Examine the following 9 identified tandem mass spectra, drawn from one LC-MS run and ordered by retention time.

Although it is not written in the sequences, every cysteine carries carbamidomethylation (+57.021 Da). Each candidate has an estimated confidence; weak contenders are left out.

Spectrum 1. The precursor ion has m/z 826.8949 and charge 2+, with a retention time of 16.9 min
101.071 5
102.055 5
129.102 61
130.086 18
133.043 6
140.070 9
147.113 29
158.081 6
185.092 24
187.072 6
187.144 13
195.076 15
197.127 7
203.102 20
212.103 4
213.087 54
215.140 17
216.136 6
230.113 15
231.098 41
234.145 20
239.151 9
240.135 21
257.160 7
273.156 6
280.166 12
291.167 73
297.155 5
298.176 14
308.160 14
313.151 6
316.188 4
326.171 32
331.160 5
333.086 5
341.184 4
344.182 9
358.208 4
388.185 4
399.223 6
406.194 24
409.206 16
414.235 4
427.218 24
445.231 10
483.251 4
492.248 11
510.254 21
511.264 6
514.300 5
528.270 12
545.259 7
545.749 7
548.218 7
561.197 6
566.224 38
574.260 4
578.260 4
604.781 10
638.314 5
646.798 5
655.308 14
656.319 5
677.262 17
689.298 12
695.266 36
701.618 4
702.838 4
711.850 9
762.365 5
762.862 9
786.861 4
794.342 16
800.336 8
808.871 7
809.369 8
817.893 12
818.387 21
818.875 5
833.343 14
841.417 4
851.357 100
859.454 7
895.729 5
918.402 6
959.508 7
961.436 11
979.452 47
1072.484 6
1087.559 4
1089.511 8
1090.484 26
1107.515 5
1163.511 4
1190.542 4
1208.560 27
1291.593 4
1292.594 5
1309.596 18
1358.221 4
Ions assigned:
851.36	y8
291.17	y3
129.10	y1-H2O
213.09	b2-H2O
979.45	y9
231.10	b2
566.22	y5
695.27	y6
326.17	b3-H2O
147.11	y1
1208.56	y11
1090.48	y10-NH3
427.22	b4-H2O
406.19	y4
818.39	precursor-NH3^2
203.10	a2
234.15	y2
130.09	y1-NH3
1309.60	y12
215.14	int. TL
677.26	y6-H2O
794.34	y7
230.11	int. TQ
655.31	y12^2
833.34	y8-H2O
187.14	int. TL-CO
528.27	b5-H2O
817.89	precursor-H2O^2
961.44	y9-H2O
445.23	b4
604.78	y11^2
344.18	b3
711.85	y13^2
545.26	y10-H2O^2
197.13	int. TL-H2O
257.16	int. QK
545.75	y10-NH3^2
548.22	y5-H2O
859.45	b8
313.15	int. TTQ-H2O
273.16	y3-H2O
133.04	immonium C(cam)
216.14	y2-H2O
331.16	int. TTQ
1107.52	y10
101.07	immonium Q
333.09	int. CDG
656.32	b6-H2O
646.80	y12-NH3^2
102.06	a1
1292.59	y12-H2O M+1
1190.54	y11-H2O
414.24	int. KGVE
358.21	int. TQK
212.10	int. TQ-H2O
702.84	y13-H2O^2
316.19	a3
1087.56	b10
388.19	y4-H2O
1291.59	y12-H2O
Potential peptides:
1. ETLTTQKGVECDGSK | 0.99
Intensity explained: 76%
Measured neutral mass: 1651.775 Da

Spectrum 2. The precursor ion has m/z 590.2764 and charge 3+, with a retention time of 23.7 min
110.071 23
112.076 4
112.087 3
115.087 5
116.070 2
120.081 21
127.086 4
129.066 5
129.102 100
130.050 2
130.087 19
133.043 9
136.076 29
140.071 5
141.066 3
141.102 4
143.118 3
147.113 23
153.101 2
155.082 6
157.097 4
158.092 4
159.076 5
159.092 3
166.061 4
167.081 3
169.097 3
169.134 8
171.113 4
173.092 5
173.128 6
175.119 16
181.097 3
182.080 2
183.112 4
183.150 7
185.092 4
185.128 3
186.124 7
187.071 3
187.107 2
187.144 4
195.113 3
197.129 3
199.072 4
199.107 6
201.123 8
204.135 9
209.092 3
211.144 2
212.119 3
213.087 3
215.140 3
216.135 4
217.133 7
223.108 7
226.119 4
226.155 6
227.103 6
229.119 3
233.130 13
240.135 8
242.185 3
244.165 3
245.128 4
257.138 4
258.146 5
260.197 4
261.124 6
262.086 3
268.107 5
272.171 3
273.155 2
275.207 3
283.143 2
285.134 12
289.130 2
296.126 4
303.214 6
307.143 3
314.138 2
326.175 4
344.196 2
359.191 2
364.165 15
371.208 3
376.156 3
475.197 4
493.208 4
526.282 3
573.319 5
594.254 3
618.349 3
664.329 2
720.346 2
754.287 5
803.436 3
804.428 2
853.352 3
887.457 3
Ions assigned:
129.10	y1-H2O
147.11	y1
110.07	immonium H
120.08	immonium F
130.09	y1-NH3
364.17	y3
285.13	b2
133.04	immonium C(cam)
204.14	y2
186.12	y2-H2O
754.29	y6
257.14	a2
493.21	y4
475.20	y4-H2O
594.25	y5
853.35	y7
187.11	y2-NH3
344.20	int. PFV
Potential peptides:
1. FHTGKTPFVCTECGK | 0.99
Intensity explained: 42%
Measured neutral mass: 1767.807 Da

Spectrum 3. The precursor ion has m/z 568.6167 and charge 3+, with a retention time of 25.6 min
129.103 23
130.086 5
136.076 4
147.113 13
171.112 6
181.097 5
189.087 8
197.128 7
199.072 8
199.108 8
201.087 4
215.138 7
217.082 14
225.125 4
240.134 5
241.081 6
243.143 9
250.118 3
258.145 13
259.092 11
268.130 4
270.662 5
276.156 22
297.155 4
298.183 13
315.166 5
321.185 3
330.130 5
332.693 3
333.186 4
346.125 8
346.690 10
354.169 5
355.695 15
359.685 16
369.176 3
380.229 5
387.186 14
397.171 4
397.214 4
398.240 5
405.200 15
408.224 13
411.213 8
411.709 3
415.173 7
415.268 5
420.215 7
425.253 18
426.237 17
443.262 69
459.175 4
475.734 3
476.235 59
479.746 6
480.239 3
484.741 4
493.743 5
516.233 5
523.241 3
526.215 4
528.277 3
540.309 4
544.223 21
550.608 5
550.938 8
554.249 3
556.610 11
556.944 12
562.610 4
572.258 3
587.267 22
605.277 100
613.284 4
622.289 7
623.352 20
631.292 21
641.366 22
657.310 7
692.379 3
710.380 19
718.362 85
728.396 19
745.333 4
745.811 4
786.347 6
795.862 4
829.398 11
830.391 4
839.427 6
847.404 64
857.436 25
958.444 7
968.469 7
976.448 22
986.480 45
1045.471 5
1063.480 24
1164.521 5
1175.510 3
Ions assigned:
605.28	y5
718.36	y6
443.26	b4
847.40	y7
476.24	y4
986.48	b9
857.44	b8
1063.48	y9
129.10	y1-H2O
276.16	y2
976.45	y8
641.37	b6
587.27	y5-H2O
631.29	y11^2
544.22	int. PTSEE
623.35	b6-H2O
710.38	b7-H2O
728.40	b7
425.25	b4-H2O
426.24	b4-NH3
359.69	y6^2
355.70	b7-H2O^2
405.20	y3
387.19	y3-H2O
217.08	int. SE
258.15	y2-H2O
147.11	y1
259.09	int. EE
829.40	y7-H2O
243.14	b2
199.11	int. PT
199.07	int. SE-H2O
189.09	int. TS
346.13	int. SEE
622.29	y11-H2O^2
958.44	y8-H2O
968.47	b9-H2O
657.31	int. PTSEEI
420.22	b8-H2O^2
171.11	int. PT-CO
241.08	int. EE-H2O
839.43	b8-H2O
270.66	b5^2
181.10	int. PT-H2O
415.27	a4
315.17	int. NSI
330.13	int. EAE
1164.52	y10
130.09	y1-NH3
493.74	b9^2
1045.47	y9-H2O
562.61	precursor-H2O^3
484.74	b9-H2O^2
540.31	b5
201.09	int. EA
297.16	int. NSI-H2O
459.18	int. EAEE
321.19	b6^2
523.24	y9-H2O^2
Potential peptides:
1. KNSIPTSEEIEAEEK | 0.99
Intensity explained: 82%
Measured neutral mass: 1702.828 Da

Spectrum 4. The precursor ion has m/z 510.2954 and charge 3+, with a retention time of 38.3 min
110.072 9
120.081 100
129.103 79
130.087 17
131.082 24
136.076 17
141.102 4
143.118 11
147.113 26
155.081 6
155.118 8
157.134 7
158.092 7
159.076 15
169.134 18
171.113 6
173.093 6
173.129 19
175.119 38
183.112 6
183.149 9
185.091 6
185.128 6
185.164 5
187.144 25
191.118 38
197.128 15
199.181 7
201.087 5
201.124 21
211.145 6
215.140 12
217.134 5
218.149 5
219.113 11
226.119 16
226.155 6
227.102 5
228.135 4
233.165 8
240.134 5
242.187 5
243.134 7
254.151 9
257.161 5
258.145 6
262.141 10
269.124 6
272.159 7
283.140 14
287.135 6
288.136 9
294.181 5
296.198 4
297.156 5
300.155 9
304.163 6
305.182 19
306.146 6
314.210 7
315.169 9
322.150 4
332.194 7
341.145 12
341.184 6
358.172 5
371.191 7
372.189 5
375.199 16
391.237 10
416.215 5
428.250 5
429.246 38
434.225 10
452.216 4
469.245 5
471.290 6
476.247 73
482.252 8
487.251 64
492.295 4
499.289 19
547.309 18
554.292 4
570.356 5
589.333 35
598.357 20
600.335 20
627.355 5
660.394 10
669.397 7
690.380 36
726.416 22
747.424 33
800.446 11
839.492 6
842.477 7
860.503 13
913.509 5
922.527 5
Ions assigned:
476.25	y4
175.12	y1
690.38	y6
589.33	y5
726.42	b8
598.36	b6
499.29	b5
375.20	y3
315.17	b3
300.16	int. ADL
254.15	int. GLT-H2O
842.48	y8-H2O
669.40	b7
158.09	y1-NH3
371.19	int. ADLA
272.16	int. GLT
287.14	y2-NH3
183.11	b2-NH3
304.16	y2
839.49	b9
913.51	y9-H2O
358.17	y3-NH3
428.25	b4
297.16	b3-H2O
228.14	int. VAG
Potential peptides:
1. KADLAVAGLTITAER | 0.99
Intensity explained: 27%
Measured neutral mass: 1527.864 Da

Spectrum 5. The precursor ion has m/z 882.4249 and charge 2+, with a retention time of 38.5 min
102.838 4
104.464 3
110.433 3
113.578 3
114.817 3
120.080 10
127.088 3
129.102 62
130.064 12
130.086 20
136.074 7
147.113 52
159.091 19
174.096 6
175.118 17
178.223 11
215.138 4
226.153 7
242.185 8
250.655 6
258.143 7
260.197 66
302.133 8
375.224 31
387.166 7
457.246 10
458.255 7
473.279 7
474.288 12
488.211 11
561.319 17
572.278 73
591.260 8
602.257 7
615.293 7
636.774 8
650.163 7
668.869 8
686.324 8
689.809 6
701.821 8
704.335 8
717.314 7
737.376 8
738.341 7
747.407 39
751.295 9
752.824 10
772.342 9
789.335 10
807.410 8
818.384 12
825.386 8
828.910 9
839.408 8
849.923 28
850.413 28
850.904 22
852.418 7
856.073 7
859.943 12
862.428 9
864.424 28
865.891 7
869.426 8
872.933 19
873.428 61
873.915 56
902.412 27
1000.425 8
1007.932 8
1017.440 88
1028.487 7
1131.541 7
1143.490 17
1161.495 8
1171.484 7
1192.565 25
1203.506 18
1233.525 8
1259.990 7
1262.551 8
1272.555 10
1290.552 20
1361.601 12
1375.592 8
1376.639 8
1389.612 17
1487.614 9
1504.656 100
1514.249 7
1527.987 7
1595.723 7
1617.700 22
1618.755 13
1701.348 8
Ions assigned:
1504.66	b13
1017.44	b9
572.28	b5
260.20	y2
129.10	y1-H2O
873.43	precursor-H2O^2
873.92	precursor-NH3^2
147.11	y1
747.41	y6
375.22	y3
902.41	b8
1192.57	y10
1617.70	b14
130.09	y1-NH3
1290.55	b11
159.09	immonium W
1203.51	b10
1389.61	b12
561.32	y5
474.29	y4
488.21	int. DWSV
752.82	b13^2
457.25	b4
789.34	b7
1272.56	b11-H2O
1487.61	b13-NH3
862.43	y7
302.13	int. SVD
1262.55	a11
1000.43	b9-NH3
636.77	b11-H2O^2
242.19	y2-H2O
602.26	b10^2
738.34	y13-H2O^2
Potential peptides:
1. RNSVDGCIDWSVDLK | 0.99
Intensity explained: 62%
Measured neutral mass: 1762.835 Da

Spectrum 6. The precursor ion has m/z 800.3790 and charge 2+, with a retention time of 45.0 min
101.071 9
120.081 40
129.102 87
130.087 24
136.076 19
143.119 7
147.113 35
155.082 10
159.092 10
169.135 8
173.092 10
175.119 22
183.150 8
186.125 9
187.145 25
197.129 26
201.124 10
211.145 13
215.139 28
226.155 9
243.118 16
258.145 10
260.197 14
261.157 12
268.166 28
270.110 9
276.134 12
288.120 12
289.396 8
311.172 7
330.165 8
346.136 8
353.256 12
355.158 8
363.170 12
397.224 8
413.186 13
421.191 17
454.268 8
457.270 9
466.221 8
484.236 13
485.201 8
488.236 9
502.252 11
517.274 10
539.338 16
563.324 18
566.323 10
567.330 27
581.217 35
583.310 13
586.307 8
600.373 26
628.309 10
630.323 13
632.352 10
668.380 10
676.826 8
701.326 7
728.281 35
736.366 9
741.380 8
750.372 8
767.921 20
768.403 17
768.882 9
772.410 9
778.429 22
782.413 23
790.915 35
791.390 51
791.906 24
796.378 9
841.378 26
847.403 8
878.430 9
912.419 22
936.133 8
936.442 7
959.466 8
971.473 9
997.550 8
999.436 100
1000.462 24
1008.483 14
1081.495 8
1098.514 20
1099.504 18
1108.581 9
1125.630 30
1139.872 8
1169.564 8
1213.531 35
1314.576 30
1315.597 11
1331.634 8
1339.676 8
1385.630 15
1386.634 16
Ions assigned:
999.44	y8
129.10	y1-H2O
120.08	immonium F
728.28	y5
147.11	y1
581.22	y4
1213.53	y10
1314.58	y11
268.17	b3-H2O
215.14	b2
197.13	b2-H2O
841.38	y6
187.15	a2
130.09	y1-NH3
912.42	y7
1098.51	y9
421.19	y3
1386.63	y12 M+1
1385.63	y12
583.31	b6-H2O
484.24	b5-H2O
261.16	y2
288.12	int. ATD
502.25	b5
258.15	int. VSA
270.11	int. ATD-H2O
741.38	b8-H2O
1081.50	y9-NH3
Potential peptides:
1. LTATDVSALFCCNK | 0.99
Intensity explained: 45%
Measured neutral mass: 1598.743 Da

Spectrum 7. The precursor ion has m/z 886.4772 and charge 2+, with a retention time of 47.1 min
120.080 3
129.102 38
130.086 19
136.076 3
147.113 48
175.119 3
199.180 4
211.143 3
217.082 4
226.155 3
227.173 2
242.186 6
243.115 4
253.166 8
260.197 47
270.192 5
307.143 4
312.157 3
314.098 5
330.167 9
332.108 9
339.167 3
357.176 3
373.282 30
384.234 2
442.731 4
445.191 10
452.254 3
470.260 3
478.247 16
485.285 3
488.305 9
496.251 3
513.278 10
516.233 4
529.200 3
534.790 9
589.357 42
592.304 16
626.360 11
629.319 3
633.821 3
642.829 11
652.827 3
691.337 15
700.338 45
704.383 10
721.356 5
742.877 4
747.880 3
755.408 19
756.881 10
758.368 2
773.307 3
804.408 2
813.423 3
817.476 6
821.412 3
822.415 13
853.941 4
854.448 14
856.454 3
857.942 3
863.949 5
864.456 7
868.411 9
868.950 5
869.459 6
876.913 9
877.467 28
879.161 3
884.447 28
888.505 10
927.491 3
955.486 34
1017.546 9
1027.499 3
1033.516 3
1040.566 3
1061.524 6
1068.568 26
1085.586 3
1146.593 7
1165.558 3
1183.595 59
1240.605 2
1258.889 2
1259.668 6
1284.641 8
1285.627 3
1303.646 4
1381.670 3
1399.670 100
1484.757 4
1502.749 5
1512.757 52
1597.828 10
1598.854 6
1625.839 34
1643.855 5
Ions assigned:
1399.67	b12
1183.60	b10
1512.76	b13
147.11	y1
260.20	y2
700.34	b12^2
589.36	y5
129.10	y1-H2O
955.49	b8
1625.84	b14
373.28	y3
877.47	precursor-H2O^2
884.45	b7
1068.57	b9
130.09	y1-NH3
755.41	b6
592.30	b10^2
478.25	b8^2
691.34	b12-H2O^2
626.36	b5
642.83	b11^2
704.38	y6
888.51	y8
445.19	int. LDTD
756.88	b13^2
513.28	b4
534.79	b9^2
330.17	int. LDT
332.11	int. DTD
1017.55	y9
488.31	y4
253.17	b2-NH3
1284.64	b11
1146.59	y10
1259.67	y11
242.19	y2-H2O
817.48	y7
1502.75	y13
270.19	b2
314.10	int. DTD-H2O
742.88	y13-H2O^2
1484.76	y13-H2O
442.73	b7^2
217.08	int. DT
357.18	int. NEI
633.82	b11-H2O^2
813.42	b14^2
339.17	int. NEI-H2O
927.49	a8
485.29	a4
1381.67	b12-H2O
312.16	int. LDT-H2O
747.88	b13-H2O^2
821.41	y14-NH3^2
496.25	b4-NH3
856.45	a7
384.23	b3
Potential peptides:
1. LRNEIEEALDTDLLK | 0.99
Intensity explained: 83%
Measured neutral mass: 1770.940 Da

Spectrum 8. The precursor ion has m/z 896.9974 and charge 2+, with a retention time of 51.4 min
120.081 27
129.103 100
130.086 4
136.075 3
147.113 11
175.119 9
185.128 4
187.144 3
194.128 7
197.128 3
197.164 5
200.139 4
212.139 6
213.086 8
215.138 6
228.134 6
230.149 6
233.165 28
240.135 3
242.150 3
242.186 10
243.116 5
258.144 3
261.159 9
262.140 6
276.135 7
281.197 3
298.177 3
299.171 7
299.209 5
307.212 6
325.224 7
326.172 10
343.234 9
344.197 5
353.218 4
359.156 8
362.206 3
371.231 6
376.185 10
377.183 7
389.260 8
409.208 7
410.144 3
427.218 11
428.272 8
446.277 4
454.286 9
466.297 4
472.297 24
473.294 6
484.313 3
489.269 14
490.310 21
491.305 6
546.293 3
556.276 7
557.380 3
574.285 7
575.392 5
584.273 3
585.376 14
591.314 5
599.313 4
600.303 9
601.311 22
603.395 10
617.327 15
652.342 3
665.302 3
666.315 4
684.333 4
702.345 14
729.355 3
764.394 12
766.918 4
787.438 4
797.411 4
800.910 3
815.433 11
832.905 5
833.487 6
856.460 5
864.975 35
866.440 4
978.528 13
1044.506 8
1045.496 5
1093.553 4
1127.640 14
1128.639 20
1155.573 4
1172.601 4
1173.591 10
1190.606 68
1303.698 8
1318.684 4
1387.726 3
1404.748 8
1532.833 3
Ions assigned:
129.10	y1-H2O
1190.61	y10
233.17	a2
120.08	immonium F
472.30	b4-H2O
490.31	b4
617.33	y5
585.38	b5-H2O
489.27	y4
702.35	int. PDLTFQ
978.53	y8
764.39	y6
427.22	int. TIPD
147.11	y1
815.43	b14-NH3^2
376.19	y3
1173.59	y10-NH3
603.40	b5
326.17	int. IPD
242.19	int. LK
261.16	b2
600.30	y5-NH3
343.23	int. LKT
389.26	b3
1404.75	y12
213.09	int. PD
1303.70	y11
359.16	y3-NH3
325.22	int. LKT-H2O
377.18	int. TFQ
574.29	int. PDLTF
276.14	int. FQ
215.14	int. TI
262.14	y2
228.13	int. LN
212.14	int. KT-H2O
230.15	int. KT
575.39	a5
344.20	int. LTF-H2O
130.09	y1-NH3
766.92	y13^2
200.14	int. LN-CO
1093.55	y9
599.31	y5-H2O
1172.60	y10-H2O
1532.83	y13
187.14	int. TI-CO
197.13	int. TI-H2O
362.21	int. LTF
652.34	y11^2
242.15	int. QL
1387.73	y12-NH3
Potential peptides:
1. FLKTIPDLTFQLNDK | 0.99
Intensity explained: 67%
Measured neutral mass: 1791.980 Da

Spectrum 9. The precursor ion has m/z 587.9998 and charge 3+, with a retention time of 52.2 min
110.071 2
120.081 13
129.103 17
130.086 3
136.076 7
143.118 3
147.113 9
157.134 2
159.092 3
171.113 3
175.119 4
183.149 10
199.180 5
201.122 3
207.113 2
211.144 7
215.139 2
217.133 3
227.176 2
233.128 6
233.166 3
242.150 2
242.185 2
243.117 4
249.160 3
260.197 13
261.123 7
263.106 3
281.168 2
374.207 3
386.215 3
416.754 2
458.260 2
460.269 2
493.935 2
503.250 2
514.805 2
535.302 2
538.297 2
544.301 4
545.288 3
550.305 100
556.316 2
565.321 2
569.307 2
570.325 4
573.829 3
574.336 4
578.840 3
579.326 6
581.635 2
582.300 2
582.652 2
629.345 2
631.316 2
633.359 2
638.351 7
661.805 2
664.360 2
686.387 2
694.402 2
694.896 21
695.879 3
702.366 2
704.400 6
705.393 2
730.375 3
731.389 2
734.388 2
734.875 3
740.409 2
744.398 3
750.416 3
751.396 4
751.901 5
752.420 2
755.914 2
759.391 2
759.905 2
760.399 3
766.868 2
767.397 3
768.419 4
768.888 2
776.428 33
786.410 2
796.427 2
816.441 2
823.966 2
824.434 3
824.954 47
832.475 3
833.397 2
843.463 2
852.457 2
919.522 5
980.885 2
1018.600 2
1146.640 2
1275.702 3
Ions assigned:
550.31	y14^3
824.95	y14^2
776.43	y13^2
694.90	y12^2
129.10	y1-H2O
260.20	y2
183.15	a2
147.11	y1
211.14	b2
638.35	y11^2
136.08	immonium Y
704.40	y6
919.52	y8
751.90	b13^2
130.09	y1-NH3
730.38	int. PYIEQV
744.40	b6
374.21	b3
1275.70	y11
573.83	y10^2
629.35	y11-H2O^2
503.25	int. PYIE
816.44	y14-NH3^2
1018.60	y9
633.36	y5
686.39	y6-H2O
460.27	y8^2
242.19	y2-H2O
843.46	b7
556.32	b10-H2O^2
416.75	y7^2
565.32	b10^2
Potential peptides:
1. IPYIEQVSKAMLELK | 0.99
Intensity explained: 63%
Measured neutral mass: 1760.978 Da

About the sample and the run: Recorded for this sample: run type: standard. Fragmentation was carried out by HCD. The peptides are synthetic standards.